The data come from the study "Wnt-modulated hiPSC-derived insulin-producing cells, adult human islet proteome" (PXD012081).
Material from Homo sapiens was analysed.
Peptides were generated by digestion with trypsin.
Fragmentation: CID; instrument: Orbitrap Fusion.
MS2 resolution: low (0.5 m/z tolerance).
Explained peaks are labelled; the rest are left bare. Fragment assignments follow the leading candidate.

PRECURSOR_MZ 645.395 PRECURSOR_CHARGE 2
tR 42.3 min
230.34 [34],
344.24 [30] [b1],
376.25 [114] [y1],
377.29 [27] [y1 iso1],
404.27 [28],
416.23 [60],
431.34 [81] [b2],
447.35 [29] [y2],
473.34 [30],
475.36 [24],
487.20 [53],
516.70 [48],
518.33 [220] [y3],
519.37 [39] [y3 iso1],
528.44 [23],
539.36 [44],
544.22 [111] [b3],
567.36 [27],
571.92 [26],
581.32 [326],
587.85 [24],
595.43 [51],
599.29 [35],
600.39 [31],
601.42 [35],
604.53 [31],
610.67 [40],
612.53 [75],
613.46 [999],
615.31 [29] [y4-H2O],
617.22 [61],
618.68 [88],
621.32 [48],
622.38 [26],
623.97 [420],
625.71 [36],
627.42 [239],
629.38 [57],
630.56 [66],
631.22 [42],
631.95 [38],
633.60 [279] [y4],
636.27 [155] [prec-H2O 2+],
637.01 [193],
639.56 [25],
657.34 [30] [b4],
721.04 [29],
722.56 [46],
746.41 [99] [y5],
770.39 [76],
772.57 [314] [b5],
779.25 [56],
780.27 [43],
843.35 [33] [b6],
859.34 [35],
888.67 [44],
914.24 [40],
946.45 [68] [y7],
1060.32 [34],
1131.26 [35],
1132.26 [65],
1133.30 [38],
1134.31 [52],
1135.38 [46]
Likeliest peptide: (+229.16)-NSIIDAAK(+229.16)
Certainty: 0.99
Intensity explained: 29% | Bonds covered: 7 of 7 | Precursor neutral mass: 1288.775 Da | Stretches of unproven order: none